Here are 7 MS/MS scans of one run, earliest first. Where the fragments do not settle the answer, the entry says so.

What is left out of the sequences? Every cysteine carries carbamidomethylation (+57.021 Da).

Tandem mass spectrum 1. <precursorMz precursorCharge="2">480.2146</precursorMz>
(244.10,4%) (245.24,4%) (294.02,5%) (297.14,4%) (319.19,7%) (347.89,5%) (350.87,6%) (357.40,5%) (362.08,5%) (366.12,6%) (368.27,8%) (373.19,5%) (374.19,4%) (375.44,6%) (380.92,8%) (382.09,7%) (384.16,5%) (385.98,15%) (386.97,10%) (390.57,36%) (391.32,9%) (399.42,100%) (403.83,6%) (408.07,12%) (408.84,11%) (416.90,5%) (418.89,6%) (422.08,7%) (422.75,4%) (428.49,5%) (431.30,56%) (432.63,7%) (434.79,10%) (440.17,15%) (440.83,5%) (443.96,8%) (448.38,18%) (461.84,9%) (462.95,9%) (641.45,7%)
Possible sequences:
#1 RGM[+15.9949]S[+79.9663]LGSR (about even)
#2 RGM[+15.9949]SLGS[+79.9663]R (about even)
Protein: Protein YSC84 (YSC84, P32793) | Precursor neutral mass: 958.415 Da
Assignments for the leading candidate: 319.19 [y3] | 641.45 [b5] | 245.24 [y2-NH3] | 431.30 [precursor-H3PO4++]

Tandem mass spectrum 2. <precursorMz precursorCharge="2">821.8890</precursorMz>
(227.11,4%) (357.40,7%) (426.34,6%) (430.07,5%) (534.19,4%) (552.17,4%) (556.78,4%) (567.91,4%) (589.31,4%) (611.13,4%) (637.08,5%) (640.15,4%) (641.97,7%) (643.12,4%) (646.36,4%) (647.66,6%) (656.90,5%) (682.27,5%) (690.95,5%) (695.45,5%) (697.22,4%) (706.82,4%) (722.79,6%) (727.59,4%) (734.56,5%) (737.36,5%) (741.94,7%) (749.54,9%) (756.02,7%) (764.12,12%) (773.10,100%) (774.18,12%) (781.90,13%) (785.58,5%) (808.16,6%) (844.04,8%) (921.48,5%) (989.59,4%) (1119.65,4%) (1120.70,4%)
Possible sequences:
#1 SRIS[+79.9663]SASTPQTSQGR (about even)
#2 SRISSAST[+79.9663]PQTSQGR (less likely)
#3 S[+79.9663]RISSASTPQTSQGR (less likely)
#4 SRISS[+79.9663]ASTPQTSQGR (less likely)
Protein: LAS seventeen-binding protein 3 (LSB3, P43603) | Precursor neutral mass: 1641.763 Da
Assignments for the leading candidate: 1119.65 [y11] | 357.40 [b3] | 611.13 [b5] | 682.27 [b6] | 227.11 [b2-NH3] | 426.34 [b4-H3PO4] | 773.10 [precursor-H3PO4++]

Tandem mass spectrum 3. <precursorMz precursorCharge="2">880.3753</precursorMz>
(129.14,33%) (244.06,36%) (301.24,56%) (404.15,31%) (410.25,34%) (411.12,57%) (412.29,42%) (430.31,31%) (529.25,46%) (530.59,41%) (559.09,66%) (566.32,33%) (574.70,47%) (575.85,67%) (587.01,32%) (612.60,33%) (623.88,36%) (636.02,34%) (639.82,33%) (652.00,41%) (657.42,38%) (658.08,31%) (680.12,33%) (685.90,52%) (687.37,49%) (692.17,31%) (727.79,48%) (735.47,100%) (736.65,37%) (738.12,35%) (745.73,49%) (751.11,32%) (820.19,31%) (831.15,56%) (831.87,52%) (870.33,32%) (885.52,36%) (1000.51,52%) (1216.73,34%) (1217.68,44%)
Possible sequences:
#1 SSDSS[+79.9663]SEDEVKVEGPK (less likely)
#2 S[+79.9663]SDSSSEDEVKVEGPK (less likely)
#3 SS[+79.9663]DSSSEDEVKVEGPK (less likely)
#4 SSDS[+79.9663]SSEDEVKVEGPK (less likely)
Protein: Nucleoporin NUP2 (NUP2, P32499) | Precursor neutral mass: 1758.736 Da
Assignments for the leading candidate: 244.06 [y2] | 301.24 [y3] | 430.31 [y4] | 529.25 [y5] | 657.42 [y6] | 885.52 [y8] | 1000.51 [y9] | 1216.73 [y11] | 129.14 [y1-H2O] | 831.15 [precursor-H3PO4++]

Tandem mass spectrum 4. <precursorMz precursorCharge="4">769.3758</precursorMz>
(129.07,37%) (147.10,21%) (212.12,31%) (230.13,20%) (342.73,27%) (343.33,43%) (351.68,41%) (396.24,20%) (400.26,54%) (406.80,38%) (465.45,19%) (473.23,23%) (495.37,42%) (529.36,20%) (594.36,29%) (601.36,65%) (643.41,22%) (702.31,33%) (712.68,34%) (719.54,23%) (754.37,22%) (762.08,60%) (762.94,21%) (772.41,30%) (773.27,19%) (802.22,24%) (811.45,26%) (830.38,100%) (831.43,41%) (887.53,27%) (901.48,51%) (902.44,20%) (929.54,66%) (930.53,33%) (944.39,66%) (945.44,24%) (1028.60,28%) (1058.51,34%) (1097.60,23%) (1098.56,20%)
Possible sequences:
#1 RNTTQTQVVS[+79.9663]PTKVPNANNGDENEGPVK (highly likely)
#2 RNTTQTQVVSPT[+79.9663]KVPNANNGDENEGPVK (less likely)
Calculated mass: 3073.4466 Da | Precursor mass error: +8.9 ppm | Protein: Spindle pole body component 110 (SPC110, P32380) | Precursor neutral mass: 3073.474 Da
Assignments for the leading candidate: 147.10 [y1] | 343.33 [y3] | 400.26 [y4] | 529.36 [y5] | 643.41 [y6] | 772.41 [y7] | 887.53 [y8] | 944.39 [y9] | 1058.51 [y10] | 473.23 [b4] | 601.36 [b5] | 702.31 [b6] | 351.68 [b6++] | 830.38 [b7] | 929.54 [b8] | 465.45 [b8++] | 1028.60 [b9] | 754.37 [y7-H2O] | 1097.60 [b10-H3PO4] | 712.68 [b13-H3PO4++] | 762.08 [b14-H3PO4++] | 802.22 [b14-H2O++] | 129.07 [a1 or y1-H2O] | 831.43 [b7 13C] | 930.53 [b8 13C] | 945.44 [y9 13C] | 1098.56 [b10-H3PO4 13C]

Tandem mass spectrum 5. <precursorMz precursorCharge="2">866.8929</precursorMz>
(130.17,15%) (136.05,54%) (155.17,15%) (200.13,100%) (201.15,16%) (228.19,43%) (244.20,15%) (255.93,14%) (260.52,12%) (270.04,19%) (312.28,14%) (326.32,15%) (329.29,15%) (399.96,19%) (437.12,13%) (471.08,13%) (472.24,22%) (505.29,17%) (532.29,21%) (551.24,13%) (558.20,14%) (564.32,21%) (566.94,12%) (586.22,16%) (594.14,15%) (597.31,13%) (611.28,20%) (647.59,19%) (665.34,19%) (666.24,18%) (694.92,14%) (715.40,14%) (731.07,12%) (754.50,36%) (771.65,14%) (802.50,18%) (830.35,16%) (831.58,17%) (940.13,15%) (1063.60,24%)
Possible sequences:
#1 NITSSS[+79.9663]PSTITNESSK (more likely than not)
#2 NITSS[+79.9663]SPSTITNESSK (less likely)
#3 NITS[+79.9663]SSPSTITNESSK (less likely)
Protein: Target of rapamycin complex 2 subunit TSC11 (TSC11, P40061) | Precursor neutral mass: 1731.771 Da
Assignments for the leading candidate: 564.32 [y5] | 665.34 [y6] | 1063.60 [y10] | 532.29 [y10++] | 228.19 [b2] | 329.29 [b3] | 130.17 [y1-NH3] | 566.94 [y11-H3PO4++] | 312.28 [b3-NH3] | 200.13 [a2]

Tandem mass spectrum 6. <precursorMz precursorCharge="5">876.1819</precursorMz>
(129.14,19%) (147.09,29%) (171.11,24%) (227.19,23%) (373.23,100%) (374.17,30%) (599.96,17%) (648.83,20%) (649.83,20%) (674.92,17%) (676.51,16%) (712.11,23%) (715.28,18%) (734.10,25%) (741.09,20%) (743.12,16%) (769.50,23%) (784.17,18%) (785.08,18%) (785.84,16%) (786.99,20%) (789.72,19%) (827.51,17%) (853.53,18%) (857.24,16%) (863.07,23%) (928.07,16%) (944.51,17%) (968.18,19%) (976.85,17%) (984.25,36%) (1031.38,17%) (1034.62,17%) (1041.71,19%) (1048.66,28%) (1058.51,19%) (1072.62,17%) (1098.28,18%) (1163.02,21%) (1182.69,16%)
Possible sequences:
#1 IGS[+79.9663]SADVIRADDDVSNNDEEVENGLDHGNSNDRNNADPEK (about even)
#2 IGSS[+79.9663]ADVIRADDDVSNNDEEVENGLDHGNSNDRNNADPEK (less likely)
#3 IGSSADVIRADDDVS[+79.9663]NNDEEVENGLDHGNSNDRNNADPEK (less likely)
Protein: E3 ubiquitin-protein ligase TOM1 (TOM1, Q03280) | Precursor neutral mass: 4375.873 Da
Assignments for the leading candidate: 147.09 [y1] | 373.23 [y3] | 1058.51 [y9] | 984.25 [y18++] | 1048.66 [y19++] | 1098.28 [y20++] | 171.11 [b2] | 129.14 [y1-H2O] | 374.17 [y3 13C]

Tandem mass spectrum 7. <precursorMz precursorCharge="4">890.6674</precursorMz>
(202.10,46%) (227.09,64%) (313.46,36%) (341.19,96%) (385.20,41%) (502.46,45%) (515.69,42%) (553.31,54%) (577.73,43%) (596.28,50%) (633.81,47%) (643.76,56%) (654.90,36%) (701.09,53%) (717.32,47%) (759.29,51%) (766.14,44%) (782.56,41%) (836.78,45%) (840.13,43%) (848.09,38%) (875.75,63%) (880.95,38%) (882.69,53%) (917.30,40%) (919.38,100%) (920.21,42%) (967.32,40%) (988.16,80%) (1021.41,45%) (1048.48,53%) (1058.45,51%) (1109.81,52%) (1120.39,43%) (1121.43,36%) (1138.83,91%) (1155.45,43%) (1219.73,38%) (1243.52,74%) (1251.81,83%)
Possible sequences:
#1 QDDASNSNLLNIGQDHSLQYQGLEHNDSQYR (highly likely)
Calculated mass: 3558.5996 Da | Precursor mass error: +11.5 ppm | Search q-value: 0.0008 | Protein: Intrastrand cross-link recognition protein (IXR1, P33417) | Precursor neutral mass: 3558.640 Da
Assignments: 553.31 [y4] | 782.56 [y6] | 919.38 [y7] | 1048.48 [y8] | 988.16 [y16++] | 1109.81 [y18++] | 759.29 [y19+++] | 1251.81 [y21++] | 1058.45 [b10] | 920.21 [y7 13C]

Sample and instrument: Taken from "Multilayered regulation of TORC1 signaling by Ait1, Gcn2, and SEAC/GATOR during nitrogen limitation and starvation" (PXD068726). The sample originates from Saccharomyces cerevisiae. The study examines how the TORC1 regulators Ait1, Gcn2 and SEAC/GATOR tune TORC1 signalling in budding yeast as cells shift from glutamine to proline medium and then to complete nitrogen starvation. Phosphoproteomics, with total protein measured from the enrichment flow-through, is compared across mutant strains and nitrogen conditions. Digestion: trypsin. MS used: Orbitrap Fusion Lumos. Expect fragment mass errors of up to 0.5 m/z.